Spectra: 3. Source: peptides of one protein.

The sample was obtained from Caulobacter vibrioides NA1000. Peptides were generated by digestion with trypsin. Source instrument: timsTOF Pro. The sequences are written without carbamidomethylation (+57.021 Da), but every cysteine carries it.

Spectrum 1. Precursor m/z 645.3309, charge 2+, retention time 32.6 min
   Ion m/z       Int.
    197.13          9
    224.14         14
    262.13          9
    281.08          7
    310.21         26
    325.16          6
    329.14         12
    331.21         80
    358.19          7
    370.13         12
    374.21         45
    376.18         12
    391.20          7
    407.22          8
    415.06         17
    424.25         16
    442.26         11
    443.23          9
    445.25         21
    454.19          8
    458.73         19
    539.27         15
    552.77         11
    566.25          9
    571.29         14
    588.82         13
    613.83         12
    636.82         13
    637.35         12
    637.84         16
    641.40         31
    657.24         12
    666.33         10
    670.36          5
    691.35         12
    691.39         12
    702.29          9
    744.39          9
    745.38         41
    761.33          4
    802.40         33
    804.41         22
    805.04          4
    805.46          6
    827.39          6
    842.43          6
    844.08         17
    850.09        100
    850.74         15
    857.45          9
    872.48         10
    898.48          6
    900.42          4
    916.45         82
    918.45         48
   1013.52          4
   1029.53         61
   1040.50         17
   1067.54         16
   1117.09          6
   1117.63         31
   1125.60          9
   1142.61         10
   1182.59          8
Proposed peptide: M(+15.99)LLNGGELDGVR (near certain)
Annotated peaks: 197.13 (b(2)-CH4SO+), 310.21 (b(3)-CH4SO+), 331.21 (y(3)+), 374.21 (b(3)+), 458.73 (y(9)++), 636.82 (precursor-NH3++), 670.36 (y(6)-H2O+), 745.38 (y(7)+), 802.40 (y(8)+), 827.39 (b(8)-NH3+), 916.45 (y(9)+), 1029.53 (y(10)+), 1125.60 (y(11)-NH3+), 1142.61 (y(11)+)

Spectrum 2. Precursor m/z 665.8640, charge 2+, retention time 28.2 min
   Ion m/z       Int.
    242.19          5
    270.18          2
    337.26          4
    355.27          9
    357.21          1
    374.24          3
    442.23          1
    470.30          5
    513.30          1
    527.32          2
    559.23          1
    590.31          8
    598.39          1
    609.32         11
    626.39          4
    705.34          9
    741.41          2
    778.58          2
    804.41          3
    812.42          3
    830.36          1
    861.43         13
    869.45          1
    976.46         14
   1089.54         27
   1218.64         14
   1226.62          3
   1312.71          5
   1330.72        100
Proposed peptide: LKLDGVDSEGGLK (near certain)
Annotated peaks: 242.19 (b(2)+), 337.26 (b(3)-H2O+), 355.27 (b(3)+), 357.21 (y(4)-NH3+), 374.24 (y(4)+), 470.30 (b(4)+), 527.32 (b(5)+), 590.31 (y(6)+), 598.39 (a(6)+), 609.32 (y(12)++), 626.39 (b(6)+), 705.34 (y(7)+), 741.41 (b(7)+), 804.41 (y(8)+), 861.43 (y(9)+), 976.46 (y(10)+), 1089.54 (y(11)+), 1330.72 (precursor+)

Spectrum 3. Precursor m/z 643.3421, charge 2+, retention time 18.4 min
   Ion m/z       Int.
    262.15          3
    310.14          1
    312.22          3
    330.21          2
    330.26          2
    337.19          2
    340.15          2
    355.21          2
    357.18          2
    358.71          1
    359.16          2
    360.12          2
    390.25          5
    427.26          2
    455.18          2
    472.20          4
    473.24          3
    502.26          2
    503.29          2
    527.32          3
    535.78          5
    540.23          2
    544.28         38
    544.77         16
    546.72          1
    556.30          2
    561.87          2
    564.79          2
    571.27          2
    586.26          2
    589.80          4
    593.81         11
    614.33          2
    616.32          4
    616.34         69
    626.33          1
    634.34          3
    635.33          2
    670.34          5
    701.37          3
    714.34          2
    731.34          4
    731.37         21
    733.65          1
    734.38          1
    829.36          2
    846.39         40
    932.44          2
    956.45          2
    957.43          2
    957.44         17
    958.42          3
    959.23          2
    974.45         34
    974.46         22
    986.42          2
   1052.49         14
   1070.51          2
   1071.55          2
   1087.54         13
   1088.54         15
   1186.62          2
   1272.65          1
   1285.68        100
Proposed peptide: VVLQDDPEKSR (near certain)
Annotated peaks: 312.22 (b(3)+), 357.18 (y(6)-H2O++), 390.25 (y(3)+), 472.20 (internal-LQDD), 502.26 (y(4)-NH3+), 544.28 (y(9)++), 593.81 (y(10)++), 616.34 (y(5)+), 634.34 (precursor-H2O++), 670.34 (b(6)+), 714.34 (y(6)-NH3+), 731.37 (y(6)+), 829.36 (y(7)-NH3+), 846.39 (y(7)+), 956.45 (y(8)-H2O+), 957.43 (y(8)-NH3+), 974.46 (y(8)+), 1070.51 (y(9)-NH3+), 1087.54 (y(9)+), 1088.54 (y(9)+ 13C), 1186.62 (y(10)+), 1285.68 (precursor+)

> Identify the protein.
Beta-lactamase family protein (CCNA_03294, A0A0H3CB89).

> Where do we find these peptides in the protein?
LKLDGVDSEGGLK (155-167), VVLQDDPEKSR (248-258), MLLNGGELDGVR (285-296).

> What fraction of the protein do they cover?
36 out of 408 residues (9%).